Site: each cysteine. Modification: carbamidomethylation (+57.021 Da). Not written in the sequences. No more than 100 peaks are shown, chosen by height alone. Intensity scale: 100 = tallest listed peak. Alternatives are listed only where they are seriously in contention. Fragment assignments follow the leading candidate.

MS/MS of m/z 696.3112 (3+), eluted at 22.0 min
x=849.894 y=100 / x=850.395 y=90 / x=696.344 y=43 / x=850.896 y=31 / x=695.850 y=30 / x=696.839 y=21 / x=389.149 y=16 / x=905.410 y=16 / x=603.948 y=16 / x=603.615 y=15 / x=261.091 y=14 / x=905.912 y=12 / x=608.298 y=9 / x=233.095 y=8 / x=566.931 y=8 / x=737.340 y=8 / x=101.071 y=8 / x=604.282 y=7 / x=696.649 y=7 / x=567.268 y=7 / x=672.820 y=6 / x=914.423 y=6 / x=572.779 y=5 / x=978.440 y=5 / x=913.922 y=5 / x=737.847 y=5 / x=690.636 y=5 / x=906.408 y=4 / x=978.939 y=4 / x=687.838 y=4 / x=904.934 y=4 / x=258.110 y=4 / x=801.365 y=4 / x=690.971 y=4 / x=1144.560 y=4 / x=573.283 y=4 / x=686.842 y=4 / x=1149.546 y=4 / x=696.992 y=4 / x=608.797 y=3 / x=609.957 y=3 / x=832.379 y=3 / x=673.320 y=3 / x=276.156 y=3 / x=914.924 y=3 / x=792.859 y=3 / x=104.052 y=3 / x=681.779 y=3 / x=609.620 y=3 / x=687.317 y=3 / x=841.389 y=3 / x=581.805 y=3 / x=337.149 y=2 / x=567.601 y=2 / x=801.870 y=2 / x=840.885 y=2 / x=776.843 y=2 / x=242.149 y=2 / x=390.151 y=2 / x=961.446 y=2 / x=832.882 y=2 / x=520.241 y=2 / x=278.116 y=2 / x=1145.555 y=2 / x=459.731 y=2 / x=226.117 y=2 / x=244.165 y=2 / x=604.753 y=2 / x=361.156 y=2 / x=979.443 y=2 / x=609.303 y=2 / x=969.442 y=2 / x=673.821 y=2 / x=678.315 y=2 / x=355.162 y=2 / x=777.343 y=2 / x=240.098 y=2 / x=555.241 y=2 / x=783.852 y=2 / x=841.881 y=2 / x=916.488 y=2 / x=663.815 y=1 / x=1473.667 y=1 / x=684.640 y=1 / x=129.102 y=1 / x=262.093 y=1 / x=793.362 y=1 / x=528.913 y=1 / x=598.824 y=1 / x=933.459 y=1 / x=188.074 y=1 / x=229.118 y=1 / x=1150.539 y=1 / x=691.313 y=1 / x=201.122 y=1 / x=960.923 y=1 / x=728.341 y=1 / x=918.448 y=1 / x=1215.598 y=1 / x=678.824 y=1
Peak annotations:
276.156,y2 +EK
918.448,y7
459.731,y7++
1144.560,y9 +PE
572.779,y9++
1215.598,y10 +A
608.298,y10++
672.820,y11++ +E
1473.667,y12 +E
737.340,y12++
801.365,y13++ +Q
849.894,y14++ +P
566.931,y14+++
913.922,y15++ +Q
609.620,y15+++
978.440,y16++ +E
261.091,b2 +ME
389.149,b3 +Q
129.102,y1-H2O
663.815,y11-H2O++
728.341,y12-H2O++
792.859,y13-NH3++
840.885,y14-H2O++
841.389,y14-NH3++
904.934,y15-H2O++
905.410,y15-NH3++
969.442,y16-H2O++
233.095,a2
361.156,a3
690.636,p-NH3+++
201.122,internal-EV-CO
226.117,internal-QP
229.118,internal-EV
240.098,internal-EQ-H2O
258.110,internal-EQ
337.149,internal-EQP-H2O
355.162,internal-EQP
555.241,internal-PQEEA
101.071,Q immonium
104.052,M immonium
262.093,b2 13C
390.151,b3 13C
567.268,y14+++ 13C
567.601,y14+++ 13C2
573.283,y9++ 13C
608.797,y10++ 13C
609.303,y10++ 13C2
609.957,y15+++ 13C
673.320,y11++ 13C
673.821,y11++ 13C2
690.971,p-NH3+++ 13C
737.847,y12++ 13C
793.362,y13-NH3++ 13C
801.870,y13++ 13C
850.395,y14++ 13C
850.896,y14++ 13C2
905.912,y15-NH3++ 13C
906.408,y15-NH3++ 13C2
914.423,y15++ 13C
914.924,y15++ 13C2
978.939,y16++ 13C
979.443,y16++ 13C2
1145.555,y9 13C
What it could be:
- MEQPQEEAPEVREEEEK | confident
PTMs: none; Calculated mass: 2085.9161 Da; Explained intensity: 70%; Cleavages seen: 10 of 16; Precursor neutral mass: 2085.912 Da; Residues the ladder does not order: P9-E10, V11-E15, E16-K17

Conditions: Experimental condition: run type: standard. The experiment used HCD for fragmentation. These are synthetic peptides, not a digest.